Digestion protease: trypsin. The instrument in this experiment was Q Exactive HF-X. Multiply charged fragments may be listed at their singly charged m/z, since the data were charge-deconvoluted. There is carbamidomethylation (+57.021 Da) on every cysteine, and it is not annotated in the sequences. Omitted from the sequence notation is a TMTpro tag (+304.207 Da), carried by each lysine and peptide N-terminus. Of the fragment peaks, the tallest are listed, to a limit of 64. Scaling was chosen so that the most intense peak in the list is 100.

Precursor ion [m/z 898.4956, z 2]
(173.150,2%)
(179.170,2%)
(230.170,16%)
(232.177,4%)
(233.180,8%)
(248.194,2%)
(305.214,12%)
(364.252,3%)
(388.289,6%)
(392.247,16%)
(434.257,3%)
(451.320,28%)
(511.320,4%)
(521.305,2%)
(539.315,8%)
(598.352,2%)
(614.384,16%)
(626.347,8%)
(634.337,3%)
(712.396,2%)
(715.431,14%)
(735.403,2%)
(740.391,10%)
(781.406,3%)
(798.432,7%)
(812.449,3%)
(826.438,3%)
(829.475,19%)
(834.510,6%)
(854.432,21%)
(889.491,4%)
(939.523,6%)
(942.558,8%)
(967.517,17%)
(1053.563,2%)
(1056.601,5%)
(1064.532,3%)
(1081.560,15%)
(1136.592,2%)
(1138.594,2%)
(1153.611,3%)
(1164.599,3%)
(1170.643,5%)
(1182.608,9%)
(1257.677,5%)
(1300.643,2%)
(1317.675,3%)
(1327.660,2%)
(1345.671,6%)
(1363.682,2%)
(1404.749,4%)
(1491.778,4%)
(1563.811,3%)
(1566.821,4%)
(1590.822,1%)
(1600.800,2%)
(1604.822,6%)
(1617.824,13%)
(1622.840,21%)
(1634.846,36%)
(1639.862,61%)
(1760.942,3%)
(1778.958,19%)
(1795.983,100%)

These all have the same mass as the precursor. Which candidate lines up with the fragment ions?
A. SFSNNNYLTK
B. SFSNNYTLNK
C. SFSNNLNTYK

Option C, SFSNNLNTYK.

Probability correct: 99%
Matched peaks: 1795.983 precursor, 451.320 y1, 854.432 b5, 829.475 y4, 967.517 b6, 614.384 y2, 392.247 b1, 1081.560 b7, 715.431 y3, 305.214 cleaved tag, 740.391 b4, 1182.608 b8, 942.558 y5, 626.347 b3, 539.315 b2, 1345.671 b9, 939.523 a6, 1056.601 y6, 1257.677 y8, 1170.643 y7, 889.491 precursor-H2O^2, 1404.749 y9, 511.320 a2, 1317.675 a9, 826.438 a5, 1153.611 y7-NH3, 1064.532 b7-NH3, 812.449 y4-NH3, 364.252 a1, 1164.599 b8-H2O, 1327.660 b9-H2O, 1053.563 a7, 712.396 a4, 598.352 a3, 521.305 b2-H2O